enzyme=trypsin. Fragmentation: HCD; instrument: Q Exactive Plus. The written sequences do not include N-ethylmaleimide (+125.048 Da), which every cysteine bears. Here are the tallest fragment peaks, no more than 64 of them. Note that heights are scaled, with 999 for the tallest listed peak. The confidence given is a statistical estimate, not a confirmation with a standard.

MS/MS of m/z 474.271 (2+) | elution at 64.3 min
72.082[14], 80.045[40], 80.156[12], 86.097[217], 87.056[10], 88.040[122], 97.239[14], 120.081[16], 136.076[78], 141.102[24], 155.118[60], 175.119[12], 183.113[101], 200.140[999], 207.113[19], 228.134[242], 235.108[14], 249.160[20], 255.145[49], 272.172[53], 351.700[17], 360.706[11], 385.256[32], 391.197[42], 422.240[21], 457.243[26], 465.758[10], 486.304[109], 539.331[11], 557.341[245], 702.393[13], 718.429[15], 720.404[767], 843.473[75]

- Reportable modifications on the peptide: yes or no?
  Nope.

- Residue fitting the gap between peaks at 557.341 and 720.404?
  Peak-to-peak difference 163.063; matches tyrosine (Y), residue mass 163.063.

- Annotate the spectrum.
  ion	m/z
immonium L/I	86.097
a1+	87.056
immonium Y	136.076
y1+	175.119
a2+	200.140
int. YA-CO	207.113
b2+	228.134
int. YA	235.108
y2-NH3+	255.145
y2+	272.172
y6-H2O++	351.700
y6++	360.706
y3+	385.256
b3+	391.197
precursor-NH3++	465.758
y4+	486.304
y5-H2O+	539.331
y5+	557.341
y6-H2O+	702.393
y6+	720.404

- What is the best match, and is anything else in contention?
  NIYATLPR
Confidence: firm, 99%

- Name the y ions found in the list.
  y1, y2, y3, y4, y5 and y6.